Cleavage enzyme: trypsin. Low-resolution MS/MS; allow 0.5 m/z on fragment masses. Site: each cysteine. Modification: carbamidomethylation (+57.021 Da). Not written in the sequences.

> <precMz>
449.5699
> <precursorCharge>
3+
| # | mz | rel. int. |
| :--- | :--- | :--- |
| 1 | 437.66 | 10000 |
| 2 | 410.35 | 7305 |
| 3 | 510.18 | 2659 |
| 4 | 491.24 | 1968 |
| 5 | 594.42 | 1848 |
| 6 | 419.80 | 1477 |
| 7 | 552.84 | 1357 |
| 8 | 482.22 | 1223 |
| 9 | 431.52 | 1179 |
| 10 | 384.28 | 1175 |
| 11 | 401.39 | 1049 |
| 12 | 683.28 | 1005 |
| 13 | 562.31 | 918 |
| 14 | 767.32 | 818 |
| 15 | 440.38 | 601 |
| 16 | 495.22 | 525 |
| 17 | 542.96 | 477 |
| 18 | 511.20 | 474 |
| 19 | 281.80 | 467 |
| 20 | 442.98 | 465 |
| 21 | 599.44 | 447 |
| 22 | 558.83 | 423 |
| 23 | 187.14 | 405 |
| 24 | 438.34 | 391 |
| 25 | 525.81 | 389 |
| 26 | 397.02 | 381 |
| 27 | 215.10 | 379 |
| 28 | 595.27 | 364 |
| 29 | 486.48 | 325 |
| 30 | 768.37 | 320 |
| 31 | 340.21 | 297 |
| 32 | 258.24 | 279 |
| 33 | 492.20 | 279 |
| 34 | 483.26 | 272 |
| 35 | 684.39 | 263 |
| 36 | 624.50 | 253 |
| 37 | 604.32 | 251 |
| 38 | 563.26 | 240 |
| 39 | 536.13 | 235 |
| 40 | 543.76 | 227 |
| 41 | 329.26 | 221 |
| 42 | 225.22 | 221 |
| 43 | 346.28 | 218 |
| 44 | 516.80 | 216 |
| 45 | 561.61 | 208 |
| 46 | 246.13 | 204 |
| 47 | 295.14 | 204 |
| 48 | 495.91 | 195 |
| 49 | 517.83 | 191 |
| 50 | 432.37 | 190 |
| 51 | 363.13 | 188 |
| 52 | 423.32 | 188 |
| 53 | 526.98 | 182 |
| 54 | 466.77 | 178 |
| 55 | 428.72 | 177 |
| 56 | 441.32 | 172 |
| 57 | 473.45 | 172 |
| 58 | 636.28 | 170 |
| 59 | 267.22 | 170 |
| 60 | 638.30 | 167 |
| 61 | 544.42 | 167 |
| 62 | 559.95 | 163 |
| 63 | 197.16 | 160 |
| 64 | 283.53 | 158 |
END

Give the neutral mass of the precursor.
1345.688 Da; that is (m/z − 1.00728) times 3.

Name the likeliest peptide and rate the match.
{"ELDGIKEAGTWK": "very high"}

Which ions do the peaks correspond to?
a2 215.10; b3-H2O 340.21; y6 2+ 346.28; b7-H2O 2+ 384.28; y7-H2O 2+ 401.39; y7 2+ 410.35; b8-H2O 2+ 419.80; y4 491.24; y4 M+1 492.20; b5-H2O 510.18; b5-H2O M+1 511.20; y10 2+ 552.84; y5 562.31; y5 M+1 563.26; b7-H2O 767.32; b7-H2O M+1 768.37